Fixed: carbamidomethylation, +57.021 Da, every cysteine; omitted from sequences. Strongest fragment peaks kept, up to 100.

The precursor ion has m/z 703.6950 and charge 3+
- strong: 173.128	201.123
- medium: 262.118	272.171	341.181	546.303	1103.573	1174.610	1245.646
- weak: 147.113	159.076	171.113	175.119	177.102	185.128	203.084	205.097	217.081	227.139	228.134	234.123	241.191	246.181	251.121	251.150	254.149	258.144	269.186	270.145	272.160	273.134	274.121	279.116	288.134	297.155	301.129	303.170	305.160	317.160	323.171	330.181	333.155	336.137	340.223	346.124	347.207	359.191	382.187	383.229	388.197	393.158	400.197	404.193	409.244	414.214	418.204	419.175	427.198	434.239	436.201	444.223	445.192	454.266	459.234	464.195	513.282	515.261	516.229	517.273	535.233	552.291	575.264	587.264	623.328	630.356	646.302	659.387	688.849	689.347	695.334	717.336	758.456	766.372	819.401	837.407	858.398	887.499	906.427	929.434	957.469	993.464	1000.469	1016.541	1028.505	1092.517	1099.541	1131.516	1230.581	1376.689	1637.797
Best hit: SLASLGGFMAASEEVIHYVK 99%
Elemental formula: C95H149N23O29S
Calculated mass: 2108.0612 Da
Mass error: +0.9 ppm
Cleavages seen: 16 of 19
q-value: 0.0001
From protein: Putative 8-amino-7-oxononanoate synthase/2-amino-3-ketobutyrate coenzyme A ligase (Cst_c23550, L7VM73)
Taxon: Thermoclostridium stercorarium
Neutral mass: 2108.063 Da
Peak labels: y1 at 147.113 | internal AS at 159.076 | internal LG at 171.113 | a2 at 173.128 | internal GF-CO at 177.102 | internal LA at 185.128 | b2 at 201.123 | internal MA at 203.084 | internal GF at 205.097 | internal SE at 217.081 | internal LGG at 228.134 | y2 at 246.181 | internal FM-CO at 251.121 | internal IH at 251.150 | b3-H2O at 254.149 | internal SLG at 258.144 | internal GGF at 262.118 | b3 at 272.160 | internal HY-CO at 273.134 | internal MAA at 274.121 | internal FM at 279.116 | internal HY at 301.129 | internal GFM at 336.137 | b4-H2O at 341.181 | internal SEE at 346.124 | b4 at 359.191 | internal GGFM at 393.158 | internal HYV at 400.197 | y3 at 409.244 | internal IHY at 414.214 | internal SEEV at 445.192 | b5-H2O at 454.266 | internal VIHY at 513.282 | y4 at 546.303 | y9 2+ at 552.291 | y11 2+ at 623.328 | y5 at 659.387 | y12 2+ at 688.849 | y12 2+ iso1 at 689.347 | y6 at 758.456 | y15 2+ at 819.401 | y7 at 887.499 | y8 at 1016.541 | y9 at 1103.573 | y10 at 1174.610 | y11 at 1245.646 | y12 at 1376.689 | y15 at 1637.797

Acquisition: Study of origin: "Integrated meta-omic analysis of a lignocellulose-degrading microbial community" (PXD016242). Recorded for this sample: organism: SEM1b microbial consortium (Ruminiclostridium thermocellum, Coprothermobacter proteolyticus, Methanothermobacter thermautotrophicus and others); material: cells from culture; medium: spruce cellulose medium; time: 13 h. Digestion protease: trypsin. The fragmentation method was HCD, and the measurements were made on Q Exactive.